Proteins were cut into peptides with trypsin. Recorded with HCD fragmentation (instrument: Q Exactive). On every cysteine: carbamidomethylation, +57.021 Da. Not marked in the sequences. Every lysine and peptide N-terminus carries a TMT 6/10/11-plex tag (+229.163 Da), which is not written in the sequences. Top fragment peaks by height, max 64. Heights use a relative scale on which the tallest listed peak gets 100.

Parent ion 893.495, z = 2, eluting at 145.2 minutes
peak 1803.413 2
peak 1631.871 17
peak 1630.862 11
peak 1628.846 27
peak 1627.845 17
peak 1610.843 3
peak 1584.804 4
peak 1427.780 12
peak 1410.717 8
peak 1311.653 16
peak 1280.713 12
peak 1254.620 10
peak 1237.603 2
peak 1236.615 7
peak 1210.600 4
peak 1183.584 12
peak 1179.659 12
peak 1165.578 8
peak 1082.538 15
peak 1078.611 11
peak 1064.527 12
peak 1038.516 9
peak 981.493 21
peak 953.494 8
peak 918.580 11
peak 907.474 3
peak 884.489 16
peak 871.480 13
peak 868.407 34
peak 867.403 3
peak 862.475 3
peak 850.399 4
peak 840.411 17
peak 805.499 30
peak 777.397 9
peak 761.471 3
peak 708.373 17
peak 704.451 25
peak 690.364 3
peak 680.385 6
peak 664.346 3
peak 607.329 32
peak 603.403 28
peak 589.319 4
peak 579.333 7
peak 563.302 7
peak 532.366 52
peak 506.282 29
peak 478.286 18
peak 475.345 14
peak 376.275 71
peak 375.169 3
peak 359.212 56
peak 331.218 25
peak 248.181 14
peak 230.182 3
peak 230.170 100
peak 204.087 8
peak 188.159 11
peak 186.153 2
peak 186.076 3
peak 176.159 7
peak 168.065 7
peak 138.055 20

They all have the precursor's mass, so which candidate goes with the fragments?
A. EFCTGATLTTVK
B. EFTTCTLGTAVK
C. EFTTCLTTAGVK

C.

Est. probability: 99%
Labelled peaks:
| m/z | ion |
|---|---|
| 230.170 | whole tag |
| 331.218 | a1 |
| 359.212 | b1 |
| 375.169 | internal-TCL |
| 376.275 | y1 |
| 475.345 | y2 |
| 478.286 | a2 |
| 506.282 | b2 |
| 532.366 | y3 |
| 579.333 | a3 |
| 589.319 | b3-H2O |
| 603.403 | y4 |
| 607.329 | b3 |
| 680.385 | a4 |
| 690.364 | b4-H2O |
| 704.451 | y5 |
| 708.373 | b4 |
| 805.499 | y6 |
| 840.411 | a5 |
| 850.399 | b5-H2O |
| 868.407 | b5 |
| 884.489 | parent-H2O++ |
| 918.580 | y7 |
| 953.494 | a6 |
| 981.493 | b6 |
| 1064.527 | b7-H2O |
| 1078.611 | y8 |
| 1082.538 | b7 |
| 1165.578 | b8-H2O |
| 1179.659 | y9 |
| 1183.584 | b8 |
| 1236.615 | b9-H2O |
| 1254.620 | b9 |
| 1280.713 | y10 |
| 1311.653 | b10 |
| 1410.717 | b11 |
| 1427.780 | y11 |